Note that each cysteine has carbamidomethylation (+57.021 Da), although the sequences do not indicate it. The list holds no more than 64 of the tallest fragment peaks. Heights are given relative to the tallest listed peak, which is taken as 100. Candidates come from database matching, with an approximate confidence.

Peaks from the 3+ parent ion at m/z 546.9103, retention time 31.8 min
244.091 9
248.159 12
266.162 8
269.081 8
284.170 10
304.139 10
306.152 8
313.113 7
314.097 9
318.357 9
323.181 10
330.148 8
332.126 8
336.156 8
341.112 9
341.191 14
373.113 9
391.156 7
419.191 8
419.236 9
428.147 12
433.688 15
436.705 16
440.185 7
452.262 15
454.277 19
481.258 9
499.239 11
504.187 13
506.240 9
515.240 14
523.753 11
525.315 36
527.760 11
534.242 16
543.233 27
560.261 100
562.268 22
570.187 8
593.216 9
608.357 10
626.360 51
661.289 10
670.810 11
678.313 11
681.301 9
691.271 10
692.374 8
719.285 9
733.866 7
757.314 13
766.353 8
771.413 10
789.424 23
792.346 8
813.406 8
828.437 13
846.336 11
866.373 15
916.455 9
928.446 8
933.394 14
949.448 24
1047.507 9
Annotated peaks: 284.170: y2, 341.191: y3, 454.277: y4, 525.315: y5, 626.360: y6, 789.424: y7, 949.448: y8, 523.753: y9^2, 391.156: b3, 593.216: b5, 323.181: y3-H2O, 608.357: y6-H2O, 771.413: y7-H2O, 515.240: y9-NH3^2, 373.113: int DPC
First choice: FDQSDPCYTALGHK
Certainty: secure, 99%
Mods: only the fixed ones
Molecular formula: C71H103N19O24S
Calculated monoisotopic mass: 1637.7144 Da
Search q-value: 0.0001

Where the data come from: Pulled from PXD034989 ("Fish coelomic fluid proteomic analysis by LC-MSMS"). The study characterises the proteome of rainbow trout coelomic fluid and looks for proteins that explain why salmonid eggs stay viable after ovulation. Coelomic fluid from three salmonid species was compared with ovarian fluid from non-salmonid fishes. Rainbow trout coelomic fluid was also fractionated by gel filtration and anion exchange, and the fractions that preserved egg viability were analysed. Whole fluids stacked on NuPAGE gel and in-gel trypsin digested; HPLC fractions digested in solution. nanoLC on Aurora C18 column with 120 min (fluids) or 40 min (fractions) gradient, timsTOF Pro PASEF DDA. Peptides were produced with trypsin as the protease. The measurements were made on timsTOF Pro.